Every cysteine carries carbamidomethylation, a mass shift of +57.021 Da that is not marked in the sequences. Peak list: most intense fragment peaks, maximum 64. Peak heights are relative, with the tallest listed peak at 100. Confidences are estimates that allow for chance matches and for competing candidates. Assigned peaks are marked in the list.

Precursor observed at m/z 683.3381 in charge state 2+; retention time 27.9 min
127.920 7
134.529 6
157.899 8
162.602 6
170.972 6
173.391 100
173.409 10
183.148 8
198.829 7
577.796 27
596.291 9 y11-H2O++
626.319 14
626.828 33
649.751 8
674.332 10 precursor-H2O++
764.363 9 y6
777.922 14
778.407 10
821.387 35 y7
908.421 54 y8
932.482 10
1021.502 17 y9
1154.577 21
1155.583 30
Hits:
* VGTSLSGSEMLER (0.90)
Mods: none; Formula: C55H96N16O22S; Precursor error: +0.8 ppm; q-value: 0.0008; From protein: Elongation factor G (fusA2, A0A0D8FXL9); Position in protein: 290-302; Species: Ferrimicrobium acidiphilum; Termini: one end was not made by the enzyme; Residues the ladder does not order: V1-S4, S8-R13

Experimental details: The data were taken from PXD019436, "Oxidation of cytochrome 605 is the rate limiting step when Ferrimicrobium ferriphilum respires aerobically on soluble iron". The material is from Ferrimicrobium acidiphilum DSM 19497. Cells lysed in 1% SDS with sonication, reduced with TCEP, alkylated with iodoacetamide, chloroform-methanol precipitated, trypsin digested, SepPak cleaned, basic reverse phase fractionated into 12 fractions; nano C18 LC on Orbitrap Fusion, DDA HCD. The sample: run type: fraction series; strain: DSM 19497; material: cells; fraction: basic reverse phase fraction 06. The protease used was trypsin. MS instrument: Orbitrap Fusion | fragmentation: HCD.